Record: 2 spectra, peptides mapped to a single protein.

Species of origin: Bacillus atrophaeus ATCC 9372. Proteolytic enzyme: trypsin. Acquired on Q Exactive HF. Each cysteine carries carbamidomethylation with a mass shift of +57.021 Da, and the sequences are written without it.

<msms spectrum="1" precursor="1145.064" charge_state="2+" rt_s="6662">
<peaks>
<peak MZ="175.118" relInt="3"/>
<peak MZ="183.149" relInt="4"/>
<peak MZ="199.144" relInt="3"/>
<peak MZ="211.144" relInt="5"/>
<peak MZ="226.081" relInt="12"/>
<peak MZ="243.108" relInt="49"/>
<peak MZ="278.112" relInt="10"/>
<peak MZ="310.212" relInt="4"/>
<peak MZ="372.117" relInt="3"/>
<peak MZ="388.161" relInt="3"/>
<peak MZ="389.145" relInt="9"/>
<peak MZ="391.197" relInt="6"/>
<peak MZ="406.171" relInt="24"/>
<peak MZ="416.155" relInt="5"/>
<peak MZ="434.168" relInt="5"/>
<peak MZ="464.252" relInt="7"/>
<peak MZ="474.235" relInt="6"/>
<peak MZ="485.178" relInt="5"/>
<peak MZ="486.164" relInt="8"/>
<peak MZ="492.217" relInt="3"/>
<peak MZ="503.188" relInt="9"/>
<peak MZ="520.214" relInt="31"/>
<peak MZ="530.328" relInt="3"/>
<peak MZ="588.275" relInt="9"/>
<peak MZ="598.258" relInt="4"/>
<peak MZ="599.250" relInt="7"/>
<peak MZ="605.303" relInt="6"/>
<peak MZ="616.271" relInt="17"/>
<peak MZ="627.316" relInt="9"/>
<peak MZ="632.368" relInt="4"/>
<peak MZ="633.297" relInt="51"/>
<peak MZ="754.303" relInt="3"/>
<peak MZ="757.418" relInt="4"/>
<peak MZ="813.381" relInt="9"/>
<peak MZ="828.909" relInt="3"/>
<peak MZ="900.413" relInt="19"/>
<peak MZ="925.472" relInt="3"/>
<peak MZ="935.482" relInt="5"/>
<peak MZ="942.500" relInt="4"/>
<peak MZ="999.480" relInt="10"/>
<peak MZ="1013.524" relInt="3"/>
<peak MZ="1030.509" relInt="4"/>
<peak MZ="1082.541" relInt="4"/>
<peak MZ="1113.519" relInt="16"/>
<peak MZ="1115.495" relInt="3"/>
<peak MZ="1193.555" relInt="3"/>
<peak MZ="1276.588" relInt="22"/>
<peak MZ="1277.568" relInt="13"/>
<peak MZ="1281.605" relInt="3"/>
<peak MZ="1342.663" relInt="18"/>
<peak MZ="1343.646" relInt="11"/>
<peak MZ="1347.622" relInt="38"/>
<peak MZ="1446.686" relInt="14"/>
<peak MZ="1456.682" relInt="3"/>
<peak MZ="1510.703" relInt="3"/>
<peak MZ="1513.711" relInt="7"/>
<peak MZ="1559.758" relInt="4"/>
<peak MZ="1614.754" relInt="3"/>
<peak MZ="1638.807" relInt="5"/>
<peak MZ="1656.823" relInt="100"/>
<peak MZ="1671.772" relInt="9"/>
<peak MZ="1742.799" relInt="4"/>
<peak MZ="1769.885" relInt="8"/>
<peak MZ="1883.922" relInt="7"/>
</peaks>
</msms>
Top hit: NQYNLPLVAYNVSGEYSMVK, confident
Identified fragments: 183.149 int LP-CO, 211.144 int LP, 226.081 b2-NH3, 243.108 b2, 278.112 int YN, 310.212 int PLV, 388.161 b3-H2O, 389.145 b3-NH3, 391.197 int YNL, 406.171 b3, 464.252 y4, 492.217 a4, 503.188 b4-NH3, 520.214 b4, 605.303 a5, 616.271 b5-NH3, 627.316 y5, 633.297 b5, 813.381 y7, 828.909 y15^2, 900.413 y8, 925.472 b8-NH3, 942.500 b8, 999.480 y9, 1113.519 y10, 1276.588 y11, 1347.622 y12, 1446.686 y13, 1559.758 y14, 1638.807 y15-H2O, 1656.823 y15

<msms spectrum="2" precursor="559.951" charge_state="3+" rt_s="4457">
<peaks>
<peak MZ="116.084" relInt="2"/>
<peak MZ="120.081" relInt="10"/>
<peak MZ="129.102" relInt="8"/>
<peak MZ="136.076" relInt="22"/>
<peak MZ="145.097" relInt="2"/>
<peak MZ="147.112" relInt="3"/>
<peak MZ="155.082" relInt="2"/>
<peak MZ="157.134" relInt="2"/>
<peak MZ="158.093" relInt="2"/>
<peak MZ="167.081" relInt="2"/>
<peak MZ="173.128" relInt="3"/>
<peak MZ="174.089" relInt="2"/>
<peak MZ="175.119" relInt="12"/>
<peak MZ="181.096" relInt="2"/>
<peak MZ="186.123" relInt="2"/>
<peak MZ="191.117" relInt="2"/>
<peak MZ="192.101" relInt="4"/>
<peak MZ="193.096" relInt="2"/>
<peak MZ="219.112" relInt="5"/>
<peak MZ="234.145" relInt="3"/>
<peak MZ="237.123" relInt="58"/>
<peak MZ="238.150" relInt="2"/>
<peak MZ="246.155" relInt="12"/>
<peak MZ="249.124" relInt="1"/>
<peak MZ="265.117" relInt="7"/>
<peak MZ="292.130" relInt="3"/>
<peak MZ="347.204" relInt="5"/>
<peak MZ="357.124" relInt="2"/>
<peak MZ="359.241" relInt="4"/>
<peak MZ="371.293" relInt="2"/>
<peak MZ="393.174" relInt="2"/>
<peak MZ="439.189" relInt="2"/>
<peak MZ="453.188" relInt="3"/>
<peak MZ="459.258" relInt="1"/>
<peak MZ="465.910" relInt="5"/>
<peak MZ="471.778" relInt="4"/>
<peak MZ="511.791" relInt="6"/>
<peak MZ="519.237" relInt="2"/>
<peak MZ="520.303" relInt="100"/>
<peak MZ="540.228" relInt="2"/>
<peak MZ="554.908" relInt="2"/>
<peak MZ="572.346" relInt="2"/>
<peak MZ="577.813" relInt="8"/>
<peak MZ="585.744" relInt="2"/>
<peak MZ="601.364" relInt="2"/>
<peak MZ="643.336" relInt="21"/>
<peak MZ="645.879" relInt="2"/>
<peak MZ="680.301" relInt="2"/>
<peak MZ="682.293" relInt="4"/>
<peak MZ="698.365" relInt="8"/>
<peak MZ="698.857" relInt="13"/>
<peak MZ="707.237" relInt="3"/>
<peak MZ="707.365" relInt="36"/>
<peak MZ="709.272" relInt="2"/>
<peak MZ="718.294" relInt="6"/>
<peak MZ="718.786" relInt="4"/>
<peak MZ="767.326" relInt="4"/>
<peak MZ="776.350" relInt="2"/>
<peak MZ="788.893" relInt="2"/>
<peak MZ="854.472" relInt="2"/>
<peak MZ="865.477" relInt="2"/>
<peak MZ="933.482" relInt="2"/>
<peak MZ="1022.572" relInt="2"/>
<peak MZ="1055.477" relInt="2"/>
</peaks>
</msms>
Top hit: TYQMDPANRLEALR, confident
Identified fragments: 136.076 Imm-Y, 158.093 y1-NH3, 175.119 y1, 237.123 a2, 265.117 b2, 292.130 int YQ, 359.241 y3, 393.174 b3, 471.778 y8^2, 511.791 y9-NH3^2, 520.303 y9^2, 577.813 y10^2, 601.364 y5, 643.336 y11^2, 698.365 y12-H2O^2, 698.857 y12-NH3^2, 707.365 y12^2, 718.294 b6-H2O, 788.893 y13^2, 854.472 y7-NH3, 1022.572 y9-NH3

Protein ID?
Delta-aminolevulinic acid dehydratase (BATR1942_11835, A0ABN3ZBG2).

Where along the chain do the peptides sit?
TYQMDPANRLEALR (219-232), NQYNLPLVAYNVSGEYSMVK (262-281).

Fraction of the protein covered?
Sequence coverage: 34/324 residues, 10%.